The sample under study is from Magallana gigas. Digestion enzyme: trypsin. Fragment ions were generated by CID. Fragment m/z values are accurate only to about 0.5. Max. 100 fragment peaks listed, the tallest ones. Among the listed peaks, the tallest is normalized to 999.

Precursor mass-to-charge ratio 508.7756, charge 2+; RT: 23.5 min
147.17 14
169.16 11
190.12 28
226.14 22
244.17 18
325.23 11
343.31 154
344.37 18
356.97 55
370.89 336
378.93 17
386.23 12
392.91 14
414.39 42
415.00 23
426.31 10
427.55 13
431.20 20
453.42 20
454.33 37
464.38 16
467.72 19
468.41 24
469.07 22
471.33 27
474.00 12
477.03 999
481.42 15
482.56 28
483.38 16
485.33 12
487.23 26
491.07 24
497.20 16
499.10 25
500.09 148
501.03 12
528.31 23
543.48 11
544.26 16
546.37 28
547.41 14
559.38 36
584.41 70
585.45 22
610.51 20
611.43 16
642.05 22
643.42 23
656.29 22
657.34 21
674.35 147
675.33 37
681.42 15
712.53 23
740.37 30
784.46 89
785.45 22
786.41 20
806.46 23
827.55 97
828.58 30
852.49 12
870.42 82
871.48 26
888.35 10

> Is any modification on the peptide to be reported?
Yes. On the peptide: acetylation on the N-terminus and oxidation on M1.

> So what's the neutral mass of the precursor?
The expression (m/z − 1.00728) × 2 evaluates to 1015.537 Da.

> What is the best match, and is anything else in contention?
[Acetyl]-M[Oxidation]DKLQPVK 0.99

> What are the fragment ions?
y3 343.31 | y4 471.33 | y5 584.41 | y6 712.53 | y6 2+ 356.97 | y7 827.55 | y7 2+ 414.39 | b1 190.12 | b4 546.37 | b5 674.35 | b7 870.42 | y4-NH3 454.33 | b4-H2O 528.31 | b5-H2O 656.29 | prec-H2O 2+ 500.09 | y5 13C 585.45 | b5 13C 675.33 | y7 13C 828.58 | b7 13C 871.48

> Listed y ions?
y3, y4, y5, y6 and y7.